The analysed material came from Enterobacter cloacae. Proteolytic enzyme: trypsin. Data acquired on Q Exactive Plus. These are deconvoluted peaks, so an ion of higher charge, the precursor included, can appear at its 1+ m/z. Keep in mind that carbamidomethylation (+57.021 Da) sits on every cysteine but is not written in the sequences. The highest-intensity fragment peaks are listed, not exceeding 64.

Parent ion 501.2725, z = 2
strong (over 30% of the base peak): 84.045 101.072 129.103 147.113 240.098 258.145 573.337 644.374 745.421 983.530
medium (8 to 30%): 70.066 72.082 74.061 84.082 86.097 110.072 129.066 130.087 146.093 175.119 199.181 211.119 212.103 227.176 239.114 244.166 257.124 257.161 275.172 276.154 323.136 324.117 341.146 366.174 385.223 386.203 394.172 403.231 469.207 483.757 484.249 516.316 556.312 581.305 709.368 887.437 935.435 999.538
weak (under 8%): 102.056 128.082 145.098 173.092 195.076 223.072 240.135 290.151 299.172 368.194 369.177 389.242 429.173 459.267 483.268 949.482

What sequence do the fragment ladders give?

Precursor (2+) at m/z 501.2725: neutral mass 1000.530 Da.

Starting from water plus a proton (19.018), the y series reads from the C-terminus:
y1 147.113: +128.095 = K
y2 275.172: +128.059 = Q
y3 403.231: +128.059 = Q
y4 516.316: +113.085 = L/I
y5 573.337: +57.021 = G
y6 644.374: +71.037 = A
y7 745.421: +101.047 = T
The whole peptide (MH+) lies 256.12 above the last y ion, matching tentatively Q + Q

Result: (256.12 Da)TAGLQQK, incomplete where a mass is shown. Each L may be isoleucine.

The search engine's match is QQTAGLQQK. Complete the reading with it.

The gap of 256.12 is QQ, calculated 256.117.
Calculated mass 1000.530 Da; observed 1000.530 Da.

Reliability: 0.99
Fragment annotation: 74.061: imm T; 84.045: imm Q-NH3; 84.082: imm K-NH3; 86.097: imm L/I; 101.072: a(1); 129.066: int. AG; 129.103: y(1)-H2O; 130.087: y(1)-NH3; 145.098: int. TA-CO; 147.113: y(1); 173.092: int. TA; 239.114: b(2)-H2O; 240.098: b(2)-NH3; 257.124: b(2); 257.161: y(2)-H2O; 258.145: y(2)-NH3; 275.172: y(2); 299.172: int. GLQ; 341.146: b(3)-NH3; 385.223: y(3)-H2O; 386.203: y(3)-NH3; 403.231: y(3); 469.207: b(5)-NH3; 516.316: y(4); 556.312: y(5)-NH3; 573.337: y(5); 581.305: b(6)-H2O; 644.374: y(6); 709.368: b(7)-H2O; 745.421: y(7)